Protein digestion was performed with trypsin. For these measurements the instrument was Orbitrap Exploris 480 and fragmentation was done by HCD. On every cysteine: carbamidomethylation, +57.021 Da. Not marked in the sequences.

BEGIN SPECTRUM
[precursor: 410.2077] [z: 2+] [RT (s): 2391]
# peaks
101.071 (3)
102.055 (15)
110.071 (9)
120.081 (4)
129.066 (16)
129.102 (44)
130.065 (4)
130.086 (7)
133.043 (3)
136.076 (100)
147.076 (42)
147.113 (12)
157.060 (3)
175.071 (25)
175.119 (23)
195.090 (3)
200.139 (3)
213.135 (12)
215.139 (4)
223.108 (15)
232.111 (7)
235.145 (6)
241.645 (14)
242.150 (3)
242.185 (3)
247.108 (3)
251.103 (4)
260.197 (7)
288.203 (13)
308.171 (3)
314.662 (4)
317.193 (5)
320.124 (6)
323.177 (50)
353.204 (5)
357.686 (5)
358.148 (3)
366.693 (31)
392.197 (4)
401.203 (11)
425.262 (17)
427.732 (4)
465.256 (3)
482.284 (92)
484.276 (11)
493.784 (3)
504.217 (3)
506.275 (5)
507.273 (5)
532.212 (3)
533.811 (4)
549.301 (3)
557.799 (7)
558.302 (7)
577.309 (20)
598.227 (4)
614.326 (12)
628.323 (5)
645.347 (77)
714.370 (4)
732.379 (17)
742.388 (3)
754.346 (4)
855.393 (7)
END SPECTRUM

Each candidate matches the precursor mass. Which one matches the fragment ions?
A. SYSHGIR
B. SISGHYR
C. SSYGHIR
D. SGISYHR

C: SSYGHIR. Compare the matched b and y ions: 8 for A, 3 for B, 11 for C and 3 for D.

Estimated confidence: 99%
What each peak is: 110.071 [Imm-H] | 136.076 [Imm-Y] | 147.076 [a2] | 157.060 [b2-H2O] | 175.071 [b2] | 175.119 [y1] | 195.090 [internal GH] | 223.108 [internal SY-CO] | 241.645 [y4^2+] | 251.103 [internal SY] | 288.203 [y2] | 308.171 [internal GHI] | 314.662 [y5-NH3^2+] | 320.124 [b3-H2O] | 323.177 [y5^2+] | 357.686 [y6-H2O^2+] | 358.148 [internal YGH] | 366.693 [y6^2+] | 401.203 [p-H2O^2+] | 425.262 [y3] | 465.256 [y4-NH3] | 482.284 [y4] | 504.217 [a5] | 532.212 [b5] | 628.323 [y5-NH3] | 645.347 [y5] | 714.370 [y6-H2O] | 732.379 [y6]